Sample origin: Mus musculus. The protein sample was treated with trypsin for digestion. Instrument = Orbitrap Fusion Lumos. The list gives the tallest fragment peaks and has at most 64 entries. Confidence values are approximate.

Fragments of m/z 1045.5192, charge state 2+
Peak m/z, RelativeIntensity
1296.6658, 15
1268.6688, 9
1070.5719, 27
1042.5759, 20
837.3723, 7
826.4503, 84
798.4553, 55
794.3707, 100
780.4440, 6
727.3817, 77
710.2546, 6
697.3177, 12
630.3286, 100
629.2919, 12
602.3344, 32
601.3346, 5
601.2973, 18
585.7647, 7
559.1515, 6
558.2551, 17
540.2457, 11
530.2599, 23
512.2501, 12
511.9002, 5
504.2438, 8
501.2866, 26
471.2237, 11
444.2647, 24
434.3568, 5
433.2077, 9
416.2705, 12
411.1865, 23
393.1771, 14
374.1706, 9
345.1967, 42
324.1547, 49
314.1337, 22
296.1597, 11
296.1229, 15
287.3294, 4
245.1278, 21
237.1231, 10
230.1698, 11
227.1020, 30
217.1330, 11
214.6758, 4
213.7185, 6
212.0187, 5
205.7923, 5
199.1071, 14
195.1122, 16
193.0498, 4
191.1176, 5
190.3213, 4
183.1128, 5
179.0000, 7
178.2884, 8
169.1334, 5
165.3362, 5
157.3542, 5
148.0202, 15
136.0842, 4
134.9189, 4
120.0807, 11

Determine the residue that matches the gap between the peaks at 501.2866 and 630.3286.
It works out to 129.0420, which fits glutamate (E) (residue mass 129.0426).

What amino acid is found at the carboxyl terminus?
Phenylalanine (F).

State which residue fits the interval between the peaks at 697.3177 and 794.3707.
A gap of 97.0530 fits proline (P), residue mass 97.0528.

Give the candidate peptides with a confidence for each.
[+229.1629]-DVGEPVPFPEPPESFAF [firm, 99%]

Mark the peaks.
630.33 -> b4, 794.37 -> y7, 826.45 -> b6, 727.38 -> b5, 798.46 -> a6, 324.15 -> int PEP, 345.20 -> b1, 602.33 -> a4, 227.10 -> int EP, 1070.57 -> b8, 501.29 -> b3, 444.26 -> b2, 411.19 -> int PPES, 314.13 -> int PES, 245.13 -> int PF, 1042.58 -> a8, 558.26 -> int PPESF, 195.11 -> int PP, 1296.67 -> b10, 296.12 -> int PES-H2O, 199.11 -> int EP-CO, 416.27 -> a2, 697.32 -> y6, 629.29 -> int PPESFA, 217.13 -> int PF-CO, 120.08 -> imm(F), 230.17 -> cleaved tag, 471.22 -> y4, 237.12 -> y2, 374.17 -> int FPE, 1268.67 -> a10

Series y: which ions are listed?
y2, y4, y6 and y7.

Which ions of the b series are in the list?
b1, b2, b3, b4, b5, b6, b8 and b10.